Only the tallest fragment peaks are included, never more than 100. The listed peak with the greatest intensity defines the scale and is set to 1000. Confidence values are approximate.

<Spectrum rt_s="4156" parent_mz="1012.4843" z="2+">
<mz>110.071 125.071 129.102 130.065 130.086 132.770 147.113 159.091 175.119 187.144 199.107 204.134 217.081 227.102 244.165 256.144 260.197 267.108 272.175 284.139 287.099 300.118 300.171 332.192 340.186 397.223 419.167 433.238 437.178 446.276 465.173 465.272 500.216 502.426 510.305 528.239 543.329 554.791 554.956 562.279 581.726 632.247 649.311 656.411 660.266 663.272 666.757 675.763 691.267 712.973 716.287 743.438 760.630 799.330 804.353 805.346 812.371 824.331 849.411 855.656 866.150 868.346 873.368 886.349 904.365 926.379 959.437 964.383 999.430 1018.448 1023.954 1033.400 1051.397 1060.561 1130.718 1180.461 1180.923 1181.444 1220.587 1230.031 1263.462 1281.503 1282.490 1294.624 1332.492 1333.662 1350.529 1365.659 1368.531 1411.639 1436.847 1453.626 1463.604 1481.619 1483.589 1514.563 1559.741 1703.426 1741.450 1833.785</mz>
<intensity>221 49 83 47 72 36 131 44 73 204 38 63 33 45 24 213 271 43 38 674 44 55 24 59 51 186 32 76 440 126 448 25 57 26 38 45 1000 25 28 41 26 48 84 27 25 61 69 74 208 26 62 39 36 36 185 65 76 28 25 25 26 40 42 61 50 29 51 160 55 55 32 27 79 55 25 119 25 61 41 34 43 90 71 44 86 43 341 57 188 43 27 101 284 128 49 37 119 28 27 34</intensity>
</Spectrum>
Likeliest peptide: (-17.03)-QSEHPELC(+57.02)SETSIPWIK, 90%
Error: +9.1 ppm
Protein: Secretory phospholipase A2 receptor (PLA2R1, Q13018)
Residues whose order the peaks leave open: Q1-H4, P5-E6, S9-E10
Fragment annotation:
- 543.329: y4
- 284.139: PW internal
- 465.173: b4
- 437.178: a4
- 1350.529: b12-H2O
- 1463.604: b13-H2O
- 260.197: y2
- 110.071: imm. H
- 256.144: PW-CO internal
- 691.267: b6
- 1368.531: b12
- 397.223: IPW internal
- 804.353: b7
- 964.383: b8
- 147.113: y1
- 1481.619: b13
- 446.276: y3
- 1180.461: b10
- 1453.626: a13
- 1281.503: b11
- 129.102: y1-H2O
- 675.763: b12-H2O²⁺
- 130.086: y1-NH3
- 716.287: PELC(+57.02)SE internal
- 663.272: a6
- 500.216: PELC(+57.02) internal
- 1060.561: y9
- 300.118: a3
- 340.186: PEL internal
- 632.247: b11-H2O²⁺
- 227.102: PE internal
- 159.091: imm. W
- 267.108: EH internal
- 1220.587: y10
- 743.438: y6
- 272.175: WI-CO internal
- 510.305: IPWI internal
- 199.107: PE-CO internal
- 217.081: SE internal
- 656.411: y5
- 1033.400: b9-H2O
- 581.726: b10-H2O²⁺
- 300.171: WI internal

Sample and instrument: Source organism: Homo sapiens. Recorded for this sample: clinical group: histologically normal; time: adult; material: retina; extract: basic reversed-phase peptide fractionation; method: basic reversed-phase fractionation, LTQ Orbitrap Elite; fraction: 12. Digestion: trypsin. Precursors were fragmented using HCD.